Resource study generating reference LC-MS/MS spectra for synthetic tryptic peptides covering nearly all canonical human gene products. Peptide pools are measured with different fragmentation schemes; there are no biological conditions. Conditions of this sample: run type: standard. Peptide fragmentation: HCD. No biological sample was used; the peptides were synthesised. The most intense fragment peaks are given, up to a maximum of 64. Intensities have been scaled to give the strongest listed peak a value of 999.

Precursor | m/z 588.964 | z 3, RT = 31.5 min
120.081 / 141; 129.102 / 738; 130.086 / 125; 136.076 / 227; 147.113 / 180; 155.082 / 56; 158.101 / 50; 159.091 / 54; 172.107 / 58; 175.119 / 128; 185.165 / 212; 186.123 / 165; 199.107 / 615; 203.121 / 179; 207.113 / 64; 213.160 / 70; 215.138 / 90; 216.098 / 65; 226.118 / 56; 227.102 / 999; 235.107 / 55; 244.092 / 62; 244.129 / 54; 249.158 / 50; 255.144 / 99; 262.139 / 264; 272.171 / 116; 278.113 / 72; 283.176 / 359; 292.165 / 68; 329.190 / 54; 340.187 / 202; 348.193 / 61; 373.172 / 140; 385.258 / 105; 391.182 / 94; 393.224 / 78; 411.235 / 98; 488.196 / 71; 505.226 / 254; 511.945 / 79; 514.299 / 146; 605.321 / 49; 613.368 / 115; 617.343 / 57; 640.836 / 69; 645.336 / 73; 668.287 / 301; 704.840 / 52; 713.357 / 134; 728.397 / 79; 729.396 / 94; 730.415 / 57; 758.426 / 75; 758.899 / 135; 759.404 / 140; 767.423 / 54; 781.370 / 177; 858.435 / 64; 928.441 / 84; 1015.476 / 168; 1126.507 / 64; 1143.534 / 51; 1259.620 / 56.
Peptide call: PELPGKQSFLYNEDK
How sure: 99%
Modifications: none | Formula: C80H121N19O26 | Monoisotopic mass: 1763.8730 Da | Cleavages seen: 11 of 14 | Neutral mass: 1763.870 Da | Residues the ladder does not order: P1-E2, P4-K6
Fragment matches: y(1) (147.113), y(2) (262.139), y(3) (391.182), y(4) (505.226), y(5) (668.287), y(6) (781.370), y(7) (928.441), y(8) (1015.476), y(9) (1143.534), y(12)++ (713.357), b(2) (227.102), b(3) (340.187), y(1)-H2O (129.102), y(1)-NH3 (130.086), y(2)-H2O (244.129), y(3)-H2O (373.172), y(4)-NH3 (488.196), y(9)-NH3 (1126.507), y(12)-NH3++ (704.840), a(2) (199.107), int PG (155.082), int GK (186.123), int SF-CO (207.113), int QS (216.098), int SF (235.107), int NE (244.092), int YN (278.113), int PGK (283.176), int SFL (348.193), int PGKQ (411.235), int PGKQSF (645.336), imm F (120.081), imm Y (136.076)